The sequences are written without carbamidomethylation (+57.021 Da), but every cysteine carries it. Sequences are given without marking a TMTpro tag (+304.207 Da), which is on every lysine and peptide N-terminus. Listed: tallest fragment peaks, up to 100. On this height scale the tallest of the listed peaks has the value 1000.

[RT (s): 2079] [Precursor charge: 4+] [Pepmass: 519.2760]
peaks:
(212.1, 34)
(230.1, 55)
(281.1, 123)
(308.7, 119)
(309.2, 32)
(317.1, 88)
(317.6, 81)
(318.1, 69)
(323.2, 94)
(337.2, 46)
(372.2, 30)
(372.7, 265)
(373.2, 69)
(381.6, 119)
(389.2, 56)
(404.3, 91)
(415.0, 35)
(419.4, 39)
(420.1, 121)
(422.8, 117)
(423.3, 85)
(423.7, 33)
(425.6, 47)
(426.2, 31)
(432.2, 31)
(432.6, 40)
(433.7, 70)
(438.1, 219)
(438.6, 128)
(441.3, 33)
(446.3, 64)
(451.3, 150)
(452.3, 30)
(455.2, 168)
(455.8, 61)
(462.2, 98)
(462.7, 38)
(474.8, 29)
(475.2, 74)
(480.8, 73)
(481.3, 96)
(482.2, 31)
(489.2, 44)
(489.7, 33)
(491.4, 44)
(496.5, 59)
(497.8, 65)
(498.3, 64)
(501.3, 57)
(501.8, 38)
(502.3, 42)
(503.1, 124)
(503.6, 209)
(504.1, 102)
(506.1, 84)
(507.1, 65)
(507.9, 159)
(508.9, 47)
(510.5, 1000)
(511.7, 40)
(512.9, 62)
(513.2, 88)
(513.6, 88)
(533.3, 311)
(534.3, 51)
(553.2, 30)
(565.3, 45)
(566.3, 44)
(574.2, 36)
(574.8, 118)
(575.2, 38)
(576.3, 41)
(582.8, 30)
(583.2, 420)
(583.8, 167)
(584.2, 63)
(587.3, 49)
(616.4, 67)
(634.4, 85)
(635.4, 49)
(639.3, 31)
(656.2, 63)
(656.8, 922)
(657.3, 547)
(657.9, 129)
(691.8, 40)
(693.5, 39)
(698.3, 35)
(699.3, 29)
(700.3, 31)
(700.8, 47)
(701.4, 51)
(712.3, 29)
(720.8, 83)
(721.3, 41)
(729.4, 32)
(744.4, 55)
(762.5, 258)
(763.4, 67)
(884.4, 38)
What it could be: {"VETQFQNGHYDK": "confident"}
Precursor error: -1.3 ppm
Explained intensity: 37%
Backbone bonds with an ion: 7 of 11
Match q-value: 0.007
From protein: Acetyl-CoA carboxylase 1 (ACACA, Q13085)
Residues: 997-1008
Order not fixed by the main ion series: Q6-H9, Y10-D11
Ion assignments: {"510.5": "b6-H2O++ or y6-H2O++", "656.8": "y8++", "583.2": "y7++", "533.3": "b2", "762.5": "b4", "451.3": "y1", "438.6": "y8+++", "481.3": "y9+++", "404.3": "b1", "634.4": "b3", "720.8": "y9++", "763.4": "b4 13C", "534.3": "b2 13C", "729.4": "y3", "452.3": "y1 13C"}

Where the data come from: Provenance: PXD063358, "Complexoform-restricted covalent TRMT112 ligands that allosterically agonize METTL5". organism=Homo sapiens. Chemical proteomic (activity-based protein profiling) study of bicyclopyrrolidine acrylamide stereoprobes to find proteins they engage stereoselectively in human cancer cells, leading to a TRMT112 ligand that acts only in the METTL5 complex. These runs are fractions of one TMT multiplex from protein-directed ABPP in Ramos cells pretreated with non-alkyne competitors or DMSO and then with stereomatched alkyne probes. Conditions of this sample: strain: Ramos; material: cells; extract: streptavidin enrichment of probe-labelled proteins (protein-directed ABPP); method: TMT multiplex, MS3, Orbitrap; multiplexed conditions: DMSO or competitors FWG-1A, FWG-1B, FWG-2A, FWG-2B (50 µM, 3 h) followed by alkyne probes FWG-3A, FWG-3B, FWG-4A, FWG-4B (10 µM, 1 h); fraction: 07. enzyme=trypsin. Fragmentation = CID. Fragment m/z values are accurate only to about 0.5.